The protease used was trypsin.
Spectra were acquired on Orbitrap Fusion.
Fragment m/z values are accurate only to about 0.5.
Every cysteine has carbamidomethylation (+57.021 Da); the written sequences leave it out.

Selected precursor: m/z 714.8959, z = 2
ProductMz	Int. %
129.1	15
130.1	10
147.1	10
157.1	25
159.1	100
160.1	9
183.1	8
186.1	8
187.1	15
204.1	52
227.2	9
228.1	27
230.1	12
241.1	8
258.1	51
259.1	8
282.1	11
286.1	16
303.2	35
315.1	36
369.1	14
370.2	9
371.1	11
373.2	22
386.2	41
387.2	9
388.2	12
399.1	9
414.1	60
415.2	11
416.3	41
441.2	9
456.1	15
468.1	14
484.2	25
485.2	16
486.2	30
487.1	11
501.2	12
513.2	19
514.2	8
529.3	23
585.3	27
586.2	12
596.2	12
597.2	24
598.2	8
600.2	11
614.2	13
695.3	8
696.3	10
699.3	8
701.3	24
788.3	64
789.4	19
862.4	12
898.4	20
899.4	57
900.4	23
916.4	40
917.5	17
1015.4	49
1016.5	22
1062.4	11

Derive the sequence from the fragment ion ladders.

Precursor m/z 714.8959, charge 2+, neutral mass 1427.777 Da.

y series, read from the C-terminus, beginning at water plus a proton (19.018):
y1 147.1: +128.1 = K/Q
y2 204.1: +57.0 = G
y3 303.2: +99.1 = V
y4 416.3: +113.1 = L/I
y5 529.3: +113.0 = L/I
y7 701.3: +172.0 = perhaps A + T, or D + G (order unknown)
y8 788.3: +87.0 = S
y9 916.4: +128.1 = K/Q
y10 1015.4: +99.0 = V
Interval from the last y ion to the full peptide (MH+): 413.4 = an unassigned stretch

The b series goes from the N-terminus, and its starting value is a proton (1.007):
b(n) 157.1: +156.1 = perhaps R, or G + V (order unknown)
b(n) 228.1: +71.0 = A
b(n) 414.1: +186.0 = W
b(n) 513.2: +99.1 = V

Combined: (156.1 Da)AWV(K/Q)S(172.0 Da)LLVG(K/Q). These steps give only the mass of each gap. Leu and Ile weigh the same, so both are written L.

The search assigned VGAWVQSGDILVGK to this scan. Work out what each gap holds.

VG weighs 156.090, for the gap of 156.1.
GD weighs 172.048, for the gap of 172.0.
Calculated mass 1427.777 Da; observed 1427.777 Da.

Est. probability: 99%
Marked peaks: immonium W = 159.1, y8 = 788.3, b4 = 414.1, y9-NH3 = 899.4, y2 = 204.1, y10 = 1015.4, a4 = 386.2, y4 = 416.3, y9 = 916.4, y3 = 303.2, b3 = 228.1, b2 = 157.1, y7 = 701.3, y5 = 529.3, y10 13C = 1016.5, y9-H2O = 898.4, b5 = 513.2, y8 13C = 789.4, y9 13C = 917.5, y3-NH3 = 286.1, a2 or y1-H2O = 129.1, b4 13C = 415.2, y1 = 147.1, y2-H2O = 186.1, b5 13C = 514.2